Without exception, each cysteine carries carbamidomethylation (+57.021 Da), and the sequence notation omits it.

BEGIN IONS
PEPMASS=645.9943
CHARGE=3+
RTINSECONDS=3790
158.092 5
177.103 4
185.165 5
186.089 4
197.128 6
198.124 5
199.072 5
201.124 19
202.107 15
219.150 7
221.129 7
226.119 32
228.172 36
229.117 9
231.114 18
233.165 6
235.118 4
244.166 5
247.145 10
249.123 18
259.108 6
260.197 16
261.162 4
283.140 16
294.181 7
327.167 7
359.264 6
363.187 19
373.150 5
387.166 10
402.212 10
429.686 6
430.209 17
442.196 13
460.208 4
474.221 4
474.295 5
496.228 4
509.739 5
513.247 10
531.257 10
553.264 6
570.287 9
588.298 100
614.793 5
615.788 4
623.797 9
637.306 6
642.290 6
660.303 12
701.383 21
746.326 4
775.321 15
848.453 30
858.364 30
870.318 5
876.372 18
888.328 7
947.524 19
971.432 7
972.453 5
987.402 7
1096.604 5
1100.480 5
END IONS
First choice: [Delta:H(2)C(2)]-AQGFTEDTIVFLPQTDK [90%]
Theoretical neutral mass: 1934.9626 Da; Precursor error: -0.8 ppm; Matched intensity: 64%; Protein match: Prostaglandin-H2 D-isomerase (PTGDS, P41222); Observed mass: 1934.961 Da; Residues the ladder does not order: A1-Q2, P13-Q14, T15-K17
Labelled peaks: 363.19: y3+ +TDK | 588.30: y5+ +PQ | 701.38: y6+ +L | 848.45: y7+ +F | 947.52: y8+ +V | 226.12: b2+ +[Delta:H(2)C(2)]-AQ | 283.14: b3+ +G | 430.21: b4+ +F | 531.26: b5+ +T | 660.30: b6+ +E | 775.32: b7+ +D | 876.37: b8+ +T | 474.22: y4-NH3+ | 570.29: y5-H2O+ | 513.25: b5-H2O+ | 642.29: b6-H2O+ | 858.36: b8-H2O+ | 198.12: a2+ | 402.21: a4+ | 158.09: QG-CO internal | 186.09: QG internal | 219.15: VF-CO internal | 221.13: FT-CO internal | 231.11: FT-H2O internal | 247.15: VF internal | 249.12: FT internal | 327.17: PQT internal | 442.20: PQTD internal

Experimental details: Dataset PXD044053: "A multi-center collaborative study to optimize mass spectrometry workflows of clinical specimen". Sample origin: Homo sapiens. Enzyme used for proteolysis: trypsin. Fragmentation technique: HCD.